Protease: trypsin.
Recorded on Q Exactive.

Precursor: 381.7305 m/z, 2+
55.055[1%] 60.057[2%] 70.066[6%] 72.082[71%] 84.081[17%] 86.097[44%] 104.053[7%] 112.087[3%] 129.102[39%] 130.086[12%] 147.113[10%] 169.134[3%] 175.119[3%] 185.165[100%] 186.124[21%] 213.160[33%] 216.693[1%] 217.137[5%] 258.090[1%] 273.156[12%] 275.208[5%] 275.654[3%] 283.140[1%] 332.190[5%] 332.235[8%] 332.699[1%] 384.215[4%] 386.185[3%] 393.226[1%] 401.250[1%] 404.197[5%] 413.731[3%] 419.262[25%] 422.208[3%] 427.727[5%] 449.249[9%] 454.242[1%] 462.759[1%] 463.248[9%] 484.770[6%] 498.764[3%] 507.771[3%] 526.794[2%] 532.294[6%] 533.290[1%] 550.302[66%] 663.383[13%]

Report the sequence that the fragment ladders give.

From precursor m/z 381.7305 and charge 2+, the neutral mass comes to 761.446 Da.

Series: y; read from: C-terminus; start: water plus a proton (19.018):
y1 147.113: +128.095 = K
y2 275.208: +128.095 = K
y4 419.262: +144.054 = a gap that may be G + S (this step gives no order)
y5 550.302: +131.040 = M
y6 663.383: +113.081 = L/I
Subtracting the last y ion from MH+: 99.07 = V

These steps get as far as VLM<gap 144.054>KK, leaving the gaps open. Any L could be I.

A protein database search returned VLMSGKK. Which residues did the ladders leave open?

- SG: calculated 144.053, observed 144.054
Whole peptide: calculated 761.447 Da, measured 761.446.

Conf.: confident, 99%
Annotated peaks: y1+ = 147.113; y2+ = 275.208; y4+ = 419.262; y5+ = 550.302; y5++ = 275.654; y6+ = 663.383; b2+ = 213.160; y1-H2O+ = 129.102; y1-NH3+ = 130.086; y4-H2O+ = 401.250; y5-H2O+ = 532.294; a2+ = 185.165; internal-GK = 186.124; internal-SGK = 273.156; internal-MSGK = 404.197; imm(V) = 72.082; imm(K-NH3) = 84.081; imm(L/I) = 86.097; imm(M) = 104.053